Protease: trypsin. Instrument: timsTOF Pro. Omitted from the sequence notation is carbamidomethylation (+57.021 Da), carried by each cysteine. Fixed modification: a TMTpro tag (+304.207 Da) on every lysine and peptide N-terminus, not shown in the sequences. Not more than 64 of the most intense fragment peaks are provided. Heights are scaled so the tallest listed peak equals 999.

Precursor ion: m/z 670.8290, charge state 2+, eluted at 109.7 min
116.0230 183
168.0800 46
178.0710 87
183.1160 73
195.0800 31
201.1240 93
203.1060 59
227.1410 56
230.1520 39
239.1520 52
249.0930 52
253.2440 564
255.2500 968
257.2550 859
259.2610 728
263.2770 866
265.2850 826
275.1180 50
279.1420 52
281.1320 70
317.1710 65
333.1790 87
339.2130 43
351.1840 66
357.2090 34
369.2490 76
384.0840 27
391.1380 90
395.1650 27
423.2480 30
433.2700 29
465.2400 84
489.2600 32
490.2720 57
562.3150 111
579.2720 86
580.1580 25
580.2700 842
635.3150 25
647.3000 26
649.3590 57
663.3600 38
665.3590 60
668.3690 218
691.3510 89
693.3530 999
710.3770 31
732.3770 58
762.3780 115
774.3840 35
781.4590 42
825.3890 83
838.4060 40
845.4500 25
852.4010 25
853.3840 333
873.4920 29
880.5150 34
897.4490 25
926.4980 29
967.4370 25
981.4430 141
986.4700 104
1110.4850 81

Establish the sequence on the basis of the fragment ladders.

The precursor ion (m/z 670.8290, charge 2+) has a neutral mass of 1339.643 Da.

With a proton (1.007) as the starting point, the b ladder from the N-terminus reads:
b1 465.2400: +464.2327 = C(+57.02) with the terminal +304.21
b2 580.2700: +115.0300 = D
b3 693.3530: +113.0830 = L/I
b4 853.3840: +160.0310 = C(+57.02)
b5 981.4430: +128.0590 = Q
b6 1110.4850: +129.0420 = E
Between the last b ion and the whole peptide (MH+ - H2O): 212.16 = maybe L/I + V; order not shown

Putting the steps together: CDLCQE<gap 212.16>. This is not a full sequence. Each L may be isoleucine.

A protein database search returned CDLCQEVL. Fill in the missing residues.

212.16 Da is VL, whose residues add up to 212.152.
Total: 1339.644 Da calculated, 1339.643 Da from the precursor.

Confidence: 95%
Identified fragments:
465.24	b_1
580.27	b_2
693.35	b_3
853.38	b_4
981.44	b_5
1110.49	b_6
665.36	a_3
825.39	a_4